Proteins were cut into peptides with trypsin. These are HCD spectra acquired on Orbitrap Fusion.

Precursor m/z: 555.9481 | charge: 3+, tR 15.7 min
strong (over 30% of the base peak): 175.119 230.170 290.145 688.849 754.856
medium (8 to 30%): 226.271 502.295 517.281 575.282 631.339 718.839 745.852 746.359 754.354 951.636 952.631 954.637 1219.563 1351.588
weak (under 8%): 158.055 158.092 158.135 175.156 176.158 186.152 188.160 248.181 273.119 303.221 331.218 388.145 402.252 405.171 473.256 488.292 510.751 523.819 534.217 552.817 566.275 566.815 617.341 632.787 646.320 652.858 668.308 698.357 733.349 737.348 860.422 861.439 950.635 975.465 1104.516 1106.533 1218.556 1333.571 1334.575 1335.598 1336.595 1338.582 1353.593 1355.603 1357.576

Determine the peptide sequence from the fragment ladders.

A neutral mass of 1664.822 Da follows from the precursor at m/z 555.9481 with charge 3+.

Reading from the C-terminal end, the y series starts at water plus a proton (19.018):
y1 175.119: +156.101 = R
y2 290.145: +115.026 = D
y3 405.171: +115.026 = D
y4 534.217: +129.046 = E
Beyond the last y ion, up to the whole peptide (MH+): 1131.61 = a gap of unknown composition

b series (read from the N-terminus; start 1.007, a proton):
b1 331.218: +330.211 = T with the terminal +229.16
b2 402.252: +71.034 = A
b3 517.281: +115.029 = D
b4 646.320: +129.039 = E

b 646.320 plus y 534.217 differs from the neutral mass plus two protons by 486.30 = a gap that could be E + K(+229.16)

Sequence with mass gaps: (tmt)-TADE<gap 486.30>EDDR.

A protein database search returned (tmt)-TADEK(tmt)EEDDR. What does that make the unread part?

Gap 486.30 -> K(tmt)E (486.300)
Total: 1664.826 Da calculated, 1664.822 Da from the precursor.

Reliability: near certain, 99%
Fragment assignments:
y1+	175.12
y2+	290.15
y3+	405.17
y4+	534.22
y7++	575.28
y8++	632.79
y9+	1335.60
y9++	668.31
b1+	331.22
b2+	402.25
b3+	517.28
b4+	646.32
b5++	502.30
b6++	566.82
b7++	631.34
b8++	688.85
b9++	746.36
y1-NH3+	158.09
y2-NH3+	273.12
y3-NH3+	388.15
y7-H2O++	566.28
b9-H2O++	737.35
a1+	303.22
cleaved tag	230.17
y9+ isotope	1336.60